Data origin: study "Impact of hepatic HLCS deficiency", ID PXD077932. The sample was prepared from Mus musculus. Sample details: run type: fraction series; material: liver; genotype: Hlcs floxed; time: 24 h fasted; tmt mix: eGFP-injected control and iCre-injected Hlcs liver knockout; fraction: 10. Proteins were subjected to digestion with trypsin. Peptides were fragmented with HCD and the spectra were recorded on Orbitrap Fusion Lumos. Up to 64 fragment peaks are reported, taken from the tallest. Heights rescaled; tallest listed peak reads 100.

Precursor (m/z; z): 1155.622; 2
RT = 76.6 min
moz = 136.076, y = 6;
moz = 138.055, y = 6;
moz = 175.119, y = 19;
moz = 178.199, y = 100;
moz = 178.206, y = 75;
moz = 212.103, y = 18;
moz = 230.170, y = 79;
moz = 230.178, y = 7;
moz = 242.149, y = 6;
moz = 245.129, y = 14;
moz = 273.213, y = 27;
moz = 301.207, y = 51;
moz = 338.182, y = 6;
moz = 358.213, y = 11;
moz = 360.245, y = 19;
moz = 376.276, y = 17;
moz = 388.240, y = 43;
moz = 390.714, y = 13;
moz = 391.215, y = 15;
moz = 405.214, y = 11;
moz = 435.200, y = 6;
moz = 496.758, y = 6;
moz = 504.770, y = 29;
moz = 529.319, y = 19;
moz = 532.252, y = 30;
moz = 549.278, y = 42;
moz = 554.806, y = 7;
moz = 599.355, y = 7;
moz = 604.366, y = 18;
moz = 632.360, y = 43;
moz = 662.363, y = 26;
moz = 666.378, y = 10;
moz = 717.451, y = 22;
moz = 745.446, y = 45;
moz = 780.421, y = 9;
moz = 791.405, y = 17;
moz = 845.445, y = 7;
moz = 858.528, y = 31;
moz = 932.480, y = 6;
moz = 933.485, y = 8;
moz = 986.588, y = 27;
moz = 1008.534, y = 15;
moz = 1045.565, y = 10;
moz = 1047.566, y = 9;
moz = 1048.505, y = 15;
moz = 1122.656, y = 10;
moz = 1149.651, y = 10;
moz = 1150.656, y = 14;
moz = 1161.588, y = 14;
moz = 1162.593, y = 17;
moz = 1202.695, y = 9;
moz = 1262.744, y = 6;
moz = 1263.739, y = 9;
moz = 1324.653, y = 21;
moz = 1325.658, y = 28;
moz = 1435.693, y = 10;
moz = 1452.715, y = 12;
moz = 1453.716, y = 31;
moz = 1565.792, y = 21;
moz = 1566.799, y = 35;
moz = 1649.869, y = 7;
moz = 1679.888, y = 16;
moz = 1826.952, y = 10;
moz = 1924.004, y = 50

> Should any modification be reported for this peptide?
Yes, modified as follows: a TMT 6/10/11-plex tag on the N-terminus.

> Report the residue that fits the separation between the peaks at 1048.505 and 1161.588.
That is a gap of 113.083, so it matches leucine or isoleucine (L/I) (residue mass 113.084).

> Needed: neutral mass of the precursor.
2309.229 Da. Working: subtract the proton mass 1.00728 from the m/z, then multiply by 2.

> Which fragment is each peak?
175.119 y1, 338.182 y2, 549.278 y4, 662.363 y5, 791.405 y6, 1048.505 y8, 1161.588 y9, 1324.653 y10, 1452.715 y11, 1565.792 y12, 301.207 b1, 388.240 b2, 632.360 b4, 745.446 b5, 858.528 b6, 986.588 b7, 1149.651 b8, 1262.744 b9, 435.200 y3-NH3, 532.252 y4-NH3, 1435.693 y11-NH3, 273.213 a1, 360.245 a2, 604.366 a4, 717.451 a5, 212.103 int(PN), 242.149 int(LQ), 245.129 int(PF), 358.213 int(PFL), 405.214 int(LQY), 599.355 int(PFLLQ), 136.076 imm Y, 230.170 intact tag, 1162.593 y9 13C, 1263.739 b9 13C, 1325.658 y10 13C, 1566.799 y12 13C

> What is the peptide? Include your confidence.
[TMT6plex]-ASPFLLQYIQEEIPNYR (high)

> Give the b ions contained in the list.
b1, b2, b4, b5, b6, b7, b8 and b9.

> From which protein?
Phosphoribosyl pyrophosphate synthase-associated protein 1 (Prpsap1, Q9D0M1), residues 153 to 169.

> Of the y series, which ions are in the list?
y1, y2, y4, y5, y6, y8, y9, y10, y11 and y12.